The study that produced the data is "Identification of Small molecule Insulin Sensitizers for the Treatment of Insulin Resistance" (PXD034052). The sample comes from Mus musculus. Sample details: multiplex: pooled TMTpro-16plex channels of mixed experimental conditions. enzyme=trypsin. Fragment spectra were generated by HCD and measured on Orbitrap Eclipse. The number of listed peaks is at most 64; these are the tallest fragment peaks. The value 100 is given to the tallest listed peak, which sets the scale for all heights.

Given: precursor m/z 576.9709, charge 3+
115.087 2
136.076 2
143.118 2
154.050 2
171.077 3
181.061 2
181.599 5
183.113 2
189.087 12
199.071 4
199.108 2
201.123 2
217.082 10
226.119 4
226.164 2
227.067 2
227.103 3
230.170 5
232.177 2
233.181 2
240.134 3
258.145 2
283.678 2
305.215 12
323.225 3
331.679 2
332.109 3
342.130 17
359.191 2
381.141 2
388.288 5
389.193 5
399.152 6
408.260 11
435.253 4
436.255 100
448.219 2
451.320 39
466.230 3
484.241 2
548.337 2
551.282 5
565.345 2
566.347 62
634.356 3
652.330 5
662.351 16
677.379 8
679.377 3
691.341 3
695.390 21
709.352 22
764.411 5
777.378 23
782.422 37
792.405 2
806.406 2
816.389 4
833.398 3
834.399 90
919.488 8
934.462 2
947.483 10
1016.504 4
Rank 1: [TMTpro]-MPEDGLSEDK[TMTpro] (99%)
Calculated monoisotopic mass: 1727.8897 Da | Explained intensity: 83% | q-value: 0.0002 | From protein: Caldesmon 1 (Cald1, E9QA15) | Location: 598-607 | Protein's organism: Mus musculus | Precursor neutral mass: 1727.891 Da
Annotation: int(LS-H2O) (183.113); int(SE-CO) (189.087); int(SE-H2O) (199.071); int(PE-CO) (199.108); int(LS) (201.123); int(SE) (217.082); y1^2 (226.164); int(PE) (227.103); int(GLS-H2O) (240.134); int(GLS) (258.145); y2^2 (283.678); intact tag (305.215); int(SED) (332.109); int(PED) (342.130); int(PEDG) (399.152); a1 (408.260); b1 (436.255); y1 (451.320); y2-H2O (548.337); y2 (566.347); a3 (634.356); b3 (662.351); y3-H2O (677.379); y3 (695.390); y4-H2O (764.411); b4 (777.378); y4 (782.422); a5 (806.406); b5-H2O (816.389); b5 (834.399); a6 (919.488); b6 (947.483); b7-H2O (1016.504)